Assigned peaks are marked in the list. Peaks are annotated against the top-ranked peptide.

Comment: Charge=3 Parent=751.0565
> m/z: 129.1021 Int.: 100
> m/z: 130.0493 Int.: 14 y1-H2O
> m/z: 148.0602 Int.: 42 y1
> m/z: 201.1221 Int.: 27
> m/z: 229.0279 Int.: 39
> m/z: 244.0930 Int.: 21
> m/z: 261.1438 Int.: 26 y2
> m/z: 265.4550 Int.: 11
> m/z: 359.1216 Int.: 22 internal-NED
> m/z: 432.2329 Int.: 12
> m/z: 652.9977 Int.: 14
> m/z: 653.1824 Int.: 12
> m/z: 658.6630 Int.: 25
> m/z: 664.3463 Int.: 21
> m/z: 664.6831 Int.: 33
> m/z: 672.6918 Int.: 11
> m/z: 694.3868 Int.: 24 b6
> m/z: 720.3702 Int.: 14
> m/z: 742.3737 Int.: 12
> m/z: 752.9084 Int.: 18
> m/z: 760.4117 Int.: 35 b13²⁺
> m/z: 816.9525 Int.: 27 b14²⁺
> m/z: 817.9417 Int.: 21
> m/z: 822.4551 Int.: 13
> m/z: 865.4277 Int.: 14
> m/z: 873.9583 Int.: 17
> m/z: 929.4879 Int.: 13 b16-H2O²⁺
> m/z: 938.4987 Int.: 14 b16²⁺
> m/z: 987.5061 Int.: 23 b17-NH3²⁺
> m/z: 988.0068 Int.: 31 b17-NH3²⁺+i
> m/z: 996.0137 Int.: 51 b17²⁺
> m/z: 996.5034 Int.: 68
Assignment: KVSELHQEVKNNLLNEDLE
Assignment confidence: probable
Modified residues: none | Molecular formula: C96H159N27O35 | Intensity explained: 39% | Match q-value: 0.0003 | Protein match: Protein kinase C and casein kinase substrate in neurons protein 1 (PACSIN1, Q9BY11) | Observed mass: 2250.148 Da

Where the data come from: The sample material stems from Homo sapiens. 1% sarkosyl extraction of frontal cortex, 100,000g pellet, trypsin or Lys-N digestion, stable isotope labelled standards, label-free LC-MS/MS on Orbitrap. Recorded for this sample: material: frontal cortex; clinical group: Alzheimer's disease. Cleavage enzyme: Lys-N. Spectra were recorded on Orbitrap Eclipse using HCD fragmentation.